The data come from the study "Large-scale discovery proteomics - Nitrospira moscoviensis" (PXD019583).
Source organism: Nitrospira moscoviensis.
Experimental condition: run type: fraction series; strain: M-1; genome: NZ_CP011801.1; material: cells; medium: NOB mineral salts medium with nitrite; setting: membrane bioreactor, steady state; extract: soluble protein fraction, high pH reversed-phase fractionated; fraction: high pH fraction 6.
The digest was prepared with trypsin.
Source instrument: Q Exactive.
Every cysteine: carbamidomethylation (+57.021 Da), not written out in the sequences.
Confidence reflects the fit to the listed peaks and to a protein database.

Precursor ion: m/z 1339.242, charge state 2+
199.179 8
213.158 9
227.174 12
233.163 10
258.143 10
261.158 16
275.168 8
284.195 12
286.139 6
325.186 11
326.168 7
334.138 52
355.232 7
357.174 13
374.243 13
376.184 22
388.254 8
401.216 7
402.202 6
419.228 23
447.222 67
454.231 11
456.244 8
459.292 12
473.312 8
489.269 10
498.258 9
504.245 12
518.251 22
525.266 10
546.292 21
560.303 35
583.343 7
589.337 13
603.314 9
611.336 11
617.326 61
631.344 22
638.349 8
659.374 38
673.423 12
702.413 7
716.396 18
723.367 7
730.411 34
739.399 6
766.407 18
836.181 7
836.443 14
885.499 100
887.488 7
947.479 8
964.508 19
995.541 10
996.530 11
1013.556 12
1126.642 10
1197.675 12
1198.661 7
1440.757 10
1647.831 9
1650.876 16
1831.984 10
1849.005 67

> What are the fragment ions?
275.168 = y2+ +QK, 388.254 = y3+ +L, 459.292 = y4+ +A, 673.423 = y6+ +LT, 885.499 = y8+ +PD, 1013.556 = y9+ +Q, 1126.642 = y10+ +L, 1197.675 = y11+ +A, 1440.757 = y13+ +NE, 1650.876 = y15+ +PI, 1849.005 = y17+ +PT, 334.138 = b3+ +ADF, 447.222 = b4+ +I, 560.303 = b5+ +I, 659.374 = b6+ +V, 730.411 = b7+ +A, 258.143 = y2-NH3+, 995.541 = y9-H2O+, 996.530 = y9-NH3+, 1831.984 = y17-NH3+, 419.228 = a4+, 702.413 = a7+, 199.179 = int(II-CO), 213.158 = int(IV), 227.174 = int(II), 233.163 = int(FI-CO), 261.158 = int(FI), 284.195 = int(IVA), 325.186 = int(PIN), 326.168 = int(PDL), 357.174 = int(INE), 374.243 = int(FII), 376.184 = int(DFI), 454.231 = int(PINE), 473.312 = int(FIIV), 489.269 = int(DFII), 525.266 = int(PINEA), 611.336 = int(PDLTAL), 638.349 = int(PINEAL)

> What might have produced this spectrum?
ADFIIVAVPTPINEALQPDLTALQK (0.99)

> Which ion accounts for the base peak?
What appears at m/z 885.499 is y8+, namely the last 8 residues (PDLTALQK), charge 1+.